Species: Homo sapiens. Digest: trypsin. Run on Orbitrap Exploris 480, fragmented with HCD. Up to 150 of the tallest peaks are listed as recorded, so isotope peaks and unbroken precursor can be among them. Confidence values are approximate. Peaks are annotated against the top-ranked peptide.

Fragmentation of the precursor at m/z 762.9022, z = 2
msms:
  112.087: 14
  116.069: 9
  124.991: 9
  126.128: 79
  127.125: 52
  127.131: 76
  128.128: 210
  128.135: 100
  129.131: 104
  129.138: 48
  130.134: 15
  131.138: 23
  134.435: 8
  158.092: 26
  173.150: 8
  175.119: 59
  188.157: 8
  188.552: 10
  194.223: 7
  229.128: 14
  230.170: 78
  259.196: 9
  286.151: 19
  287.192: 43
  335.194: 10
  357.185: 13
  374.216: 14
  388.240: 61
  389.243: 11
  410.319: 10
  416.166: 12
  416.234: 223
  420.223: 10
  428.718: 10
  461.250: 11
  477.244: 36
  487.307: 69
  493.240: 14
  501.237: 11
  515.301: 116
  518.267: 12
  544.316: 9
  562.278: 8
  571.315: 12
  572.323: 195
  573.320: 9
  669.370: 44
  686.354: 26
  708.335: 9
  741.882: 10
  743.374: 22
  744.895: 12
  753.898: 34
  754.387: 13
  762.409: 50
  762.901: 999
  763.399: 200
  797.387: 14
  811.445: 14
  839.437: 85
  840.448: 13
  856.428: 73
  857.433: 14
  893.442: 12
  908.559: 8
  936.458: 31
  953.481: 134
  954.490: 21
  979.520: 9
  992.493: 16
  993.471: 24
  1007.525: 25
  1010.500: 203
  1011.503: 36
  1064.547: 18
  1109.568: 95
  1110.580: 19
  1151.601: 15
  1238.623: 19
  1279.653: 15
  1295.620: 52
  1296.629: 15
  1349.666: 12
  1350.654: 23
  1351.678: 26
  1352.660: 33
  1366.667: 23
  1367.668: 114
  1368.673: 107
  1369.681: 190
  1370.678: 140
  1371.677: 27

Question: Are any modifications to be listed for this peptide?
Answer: Yes, record a TMT 6/10/11-plex tag on the N-terminus and oxidation on P6.

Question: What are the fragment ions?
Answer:
175.119 y1 +R
374.216 y4 +AGA
461.250 y5 +S
518.267 y6 +G
686.354 y8 +PA
743.374 y9 +G
856.428 y10 +P(+15.99)
428.718 y10++
953.481 y11 +P
477.244 y11++
1010.500 y12 +G
1109.568 y13 +V
1238.623 y14 +E
287.192 b1 +(+229.16)-G
416.234 b2 +E
515.301 b3 +V
572.323 b4 +G
669.370 b5 +P
839.437 b7 +P(+15.99)G
1007.525 b9 +PA
1064.547 b10 +G
1151.601 b11 +S
1279.653 b13 +AG
158.092 y1-NH3
229.128 y2-NH3
286.151 y3-NH3
357.185 y4-NH3
501.237 y6-NH3
936.458 y11-NH3
992.493 y12-H2O
993.471 y12-NH3
259.196 a1
388.240 a2
487.307 a3
753.898 precursor-H2O++
754.387 precursor-NH3++
762.901 precursor++
493.240 int PP(+15.99)GPAG
112.087 imm(R-NH3)
230.170 tag ion
126.128 reporter ion
127.125 reporter ion
127.131 reporter ion
128.128 reporter ion
128.135 reporter ion
129.131 reporter ion
129.138 reporter ion
130.134 reporter ion
131.138 reporter ion
389.243 a2 M+1
763.399 precursor++ M+1
840.448 b7 M+1
857.433 y10 M+1
954.490 y11 M+1
1011.503 y12 M+1
1110.580 y13 M+1

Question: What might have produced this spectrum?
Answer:
1. (+229.16)-GEVGPP(+15.99)GPAGSAGAR [90%]

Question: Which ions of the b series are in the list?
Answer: b1, b2, b3, b4, b5, b7, b9, b10, b11 and b13.

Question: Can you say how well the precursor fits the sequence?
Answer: theoretical_mz=762.9020; error=+0.2 ppm.

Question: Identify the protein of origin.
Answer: Collagen alpha-1(II) chain (COL2A1, P02458), residues 804 to 818.

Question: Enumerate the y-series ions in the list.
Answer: y1, y4, y5, y6, y8, y9, y10, y11, y12, y13 and y14.